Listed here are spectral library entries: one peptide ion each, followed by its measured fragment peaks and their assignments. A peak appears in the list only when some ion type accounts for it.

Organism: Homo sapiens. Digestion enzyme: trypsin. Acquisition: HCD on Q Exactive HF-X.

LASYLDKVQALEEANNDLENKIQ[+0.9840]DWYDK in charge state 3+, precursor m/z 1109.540
mass=1452.717, height=37 <y11+>;
mass=1446.705, height=32 <y24++>;
mass=1390.645, height=59 <y23++ iso1>;
mass=1390.151, height=27 <y23++>;
mass=1332.639, height=56 <y22++>;
mass=1268.586, height=47 <y21++>;
mass=1219.066, height=27 <y20++>;
mass=1210.558, height=47 <y9+>;
mass=1103.876, height=66 <precursor-NH3+++>;
mass=1018.548, height=52 <b9+>;
mass=968.435, height=59 <y7+>;
mass=890.513, height=76 <b8+>;
mass=855.350, height=42 <y6+>;
mass=814.425, height=28 <b15-H2O++>;
mass=791.419, height=26 <b7+>;
mass=726.847, height=25 <y11++>;
mass=726.315, height=33 <y5+>;
mass=663.331, height=38 <b6+>;
mass=611.283, height=100 <y4+>;
mass=435.223, height=36 <b4+>;
mass=425.198, height=57 <y3+>;
mass=417.211, height=29 <b4-H2O+>;
mass=272.161, height=27 <b3+>;
mass=262.141, height=68 <y2+>
Estimated confidence: 0.99